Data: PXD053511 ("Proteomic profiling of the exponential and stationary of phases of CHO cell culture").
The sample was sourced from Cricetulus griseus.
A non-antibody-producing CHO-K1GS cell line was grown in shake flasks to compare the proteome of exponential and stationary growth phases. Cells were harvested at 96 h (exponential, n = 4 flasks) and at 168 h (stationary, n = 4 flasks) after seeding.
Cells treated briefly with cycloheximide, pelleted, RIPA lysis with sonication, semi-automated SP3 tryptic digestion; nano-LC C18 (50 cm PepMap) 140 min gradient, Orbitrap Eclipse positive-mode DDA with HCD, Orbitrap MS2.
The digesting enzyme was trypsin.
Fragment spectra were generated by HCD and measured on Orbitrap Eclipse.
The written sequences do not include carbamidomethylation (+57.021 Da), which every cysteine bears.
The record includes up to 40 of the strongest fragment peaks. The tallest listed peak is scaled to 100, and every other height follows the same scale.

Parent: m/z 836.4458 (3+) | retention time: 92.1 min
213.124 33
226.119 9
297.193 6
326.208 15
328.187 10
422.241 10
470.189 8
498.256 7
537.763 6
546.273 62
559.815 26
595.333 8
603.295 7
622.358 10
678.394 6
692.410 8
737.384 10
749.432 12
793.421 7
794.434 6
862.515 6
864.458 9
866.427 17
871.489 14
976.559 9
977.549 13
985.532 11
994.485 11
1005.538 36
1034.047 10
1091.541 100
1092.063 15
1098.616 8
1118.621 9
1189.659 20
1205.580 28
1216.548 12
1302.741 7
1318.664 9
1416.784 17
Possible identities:
1. [+42.0106]-AVLDGPAKPNLALNPQEDSLFQK (very high, 99%)
Modified residues: acetylation on the N-terminus | Elemental formula: C112H179N29O36 | Calculated mass: 2506.3068 Da | Error: +3.5 ppm | Cleavages seen: 15 of 22 | Protein: MKI67 FHA domain-interacting nucleolar phosphoprotein (Nifk, G3H134) | Taxon: Cricetulus griseus | Neutral mass: 2506.316 Da
Explained peaks: b2+ 213.124, int(PQ) 226.119, int(PAK) 297.193, b3+ 326.208, int(VLD) 328.187, y3+ 422.241, int(PQED) 470.189, b5+ 498.256, y9-NH3++ 537.763, y9++ 546.273, b11++ 559.815, b12++ 595.333, y10++ 603.295, y5+ 622.358, y6+ 737.384, b8+ 794.434, y7+ 866.427, a10+ 977.549, y8+ 994.485, b10+ 1005.538, y19++ 1034.047, y9+ 1091.541, b11+ 1118.621, b12+ 1189.659, y10+ 1205.580, b13+ 1302.741, y11+ 1318.664, b14+ 1416.784